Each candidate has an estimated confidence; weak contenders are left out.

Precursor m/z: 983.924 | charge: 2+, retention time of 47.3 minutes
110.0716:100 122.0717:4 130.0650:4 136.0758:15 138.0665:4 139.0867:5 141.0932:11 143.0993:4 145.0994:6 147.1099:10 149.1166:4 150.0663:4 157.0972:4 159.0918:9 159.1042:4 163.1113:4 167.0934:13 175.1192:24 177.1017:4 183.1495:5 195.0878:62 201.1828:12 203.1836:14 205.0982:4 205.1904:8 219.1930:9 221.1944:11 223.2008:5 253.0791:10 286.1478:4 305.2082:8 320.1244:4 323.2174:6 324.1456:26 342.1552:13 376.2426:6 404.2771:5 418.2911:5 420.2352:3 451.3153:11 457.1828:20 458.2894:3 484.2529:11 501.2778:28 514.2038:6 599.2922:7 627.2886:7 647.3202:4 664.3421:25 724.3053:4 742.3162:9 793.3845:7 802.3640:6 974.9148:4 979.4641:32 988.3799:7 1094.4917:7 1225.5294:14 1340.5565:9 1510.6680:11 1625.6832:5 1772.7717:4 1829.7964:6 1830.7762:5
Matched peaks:
- 110.07: H immonium
- 136.08: Y immonium
- 159.09: W immonium
- 167.09: a2+
- 175.12: y1+
- 177.10: internal GF-CO
- 195.09: b2+
- 205.10: internal GF
- 286.15: y2-NH3+
- 320.12: internal GFD
- 324.15: b3-H2O+
- 342.16: b3+
- 457.18: b4+
- 484.25: y4-NH3+
- 501.28: y4+
- 514.20: b5+
- 599.29: a6+
- 627.29: b6+
- 647.32: y5-NH3+
- 664.34: y5+
- 724.31: b7-H2O+
- 742.32: b7+
- 793.38: y6+
- 974.91: precursor-H2O++
- 979.46: y7+
- 988.38: b9+
- 1094.49: y8+
- 1225.53: y9+
- 1340.56: y10+
- 1510.67: y12+
- 1625.68: y13+
- 1772.77: y14+
- 1829.80: y15+
Possible sequences:
* HGFDGLDMDWEYPTQR (99%)
Calculated mass: 1965.8316 Da; Share of listed intensity explained: 71%; Bonds covered: 13 of 15; Order not fixed by the main ion series: P13-Q15

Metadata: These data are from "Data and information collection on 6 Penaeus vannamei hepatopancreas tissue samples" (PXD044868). Source organism: Penaeus vannamei. Conditions of this sample: material: hepatopancreas; treatment: white spot syndrome virus infection; time: 12 h post infection. Digestion: trypsin. What were the spectra measured on? Q Exactive HF.